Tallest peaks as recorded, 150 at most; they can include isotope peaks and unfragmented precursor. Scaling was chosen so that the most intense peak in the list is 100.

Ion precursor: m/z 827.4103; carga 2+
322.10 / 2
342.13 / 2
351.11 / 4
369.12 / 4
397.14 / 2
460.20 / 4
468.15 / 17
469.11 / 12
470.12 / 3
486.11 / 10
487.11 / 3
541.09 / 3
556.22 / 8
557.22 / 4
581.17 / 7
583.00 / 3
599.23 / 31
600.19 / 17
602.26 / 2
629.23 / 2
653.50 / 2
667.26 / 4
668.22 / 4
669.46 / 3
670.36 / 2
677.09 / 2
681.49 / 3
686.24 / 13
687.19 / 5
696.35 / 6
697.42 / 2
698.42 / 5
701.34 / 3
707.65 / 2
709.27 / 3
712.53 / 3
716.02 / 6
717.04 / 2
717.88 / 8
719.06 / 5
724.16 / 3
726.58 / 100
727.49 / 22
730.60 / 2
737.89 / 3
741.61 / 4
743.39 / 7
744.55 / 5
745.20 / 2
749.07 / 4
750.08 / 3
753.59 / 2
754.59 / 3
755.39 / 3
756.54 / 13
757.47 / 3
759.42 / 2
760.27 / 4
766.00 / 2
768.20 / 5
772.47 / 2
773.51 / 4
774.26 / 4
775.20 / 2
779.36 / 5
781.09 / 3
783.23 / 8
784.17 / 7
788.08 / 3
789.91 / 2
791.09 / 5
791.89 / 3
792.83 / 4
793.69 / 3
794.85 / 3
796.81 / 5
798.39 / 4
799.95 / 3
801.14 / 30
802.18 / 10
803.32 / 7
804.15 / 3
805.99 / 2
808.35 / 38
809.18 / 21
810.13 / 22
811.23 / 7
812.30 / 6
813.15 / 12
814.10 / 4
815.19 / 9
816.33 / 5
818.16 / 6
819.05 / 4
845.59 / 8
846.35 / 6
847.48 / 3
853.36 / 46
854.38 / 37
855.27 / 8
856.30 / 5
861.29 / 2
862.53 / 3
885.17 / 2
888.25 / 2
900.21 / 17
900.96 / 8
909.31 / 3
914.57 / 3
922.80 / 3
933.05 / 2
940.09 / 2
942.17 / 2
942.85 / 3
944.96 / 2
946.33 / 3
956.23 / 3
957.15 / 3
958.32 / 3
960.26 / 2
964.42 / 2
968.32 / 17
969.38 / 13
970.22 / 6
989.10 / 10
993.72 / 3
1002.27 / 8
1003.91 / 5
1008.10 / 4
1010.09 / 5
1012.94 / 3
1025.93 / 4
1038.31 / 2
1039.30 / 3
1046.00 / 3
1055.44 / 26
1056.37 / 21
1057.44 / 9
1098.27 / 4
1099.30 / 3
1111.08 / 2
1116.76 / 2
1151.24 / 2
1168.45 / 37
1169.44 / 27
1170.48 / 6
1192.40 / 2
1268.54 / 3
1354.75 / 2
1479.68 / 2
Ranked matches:
  SDPSVLSDPSLSFFR: 0.99
Modified residues: none; Formula: C74H112N18O25; Cleavages seen: 8 of 14; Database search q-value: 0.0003; Precursor neutral mass: 1652.806 Da; Order not shown by the fragments: S1-D2, P3-V5, P9-L11, S12-F13
Peaks accounted for:
* 726.58 = y(13)++
* 853.36 = y(7)+
* 1168.45 = y(10)+
* 599.23 = b(6)+
* 801.14 = b(8)+
* 1169.44 = y(10)+ M+1
* 1055.44 = y(9)+
* 1056.37 = y(9)+ M+1
* 468.15 = b(5)-H2O+
* 968.32 = y(8)+
* 686.24 = b(7)+
* 969.38 = y(8)+ M+1
* 486.11 = b(5)+
* 802.18 = b(8)+ M+1
* 556.22 = y(4)+
* 783.23 = b(8)-H2O+
* 581.17 = b(6)-H2O+
* 687.19 = b(7)+ M+1
* 369.12 = b(4)-H2O+
* 487.11 = b(5)+ M+1
* 1479.68 = b(14)+
* 322.10 = y(2)+

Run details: Proteolysis: trypsin. The spectra were recorded with CID fragmentation. Fragment m/z values are accurate only to about 0.5.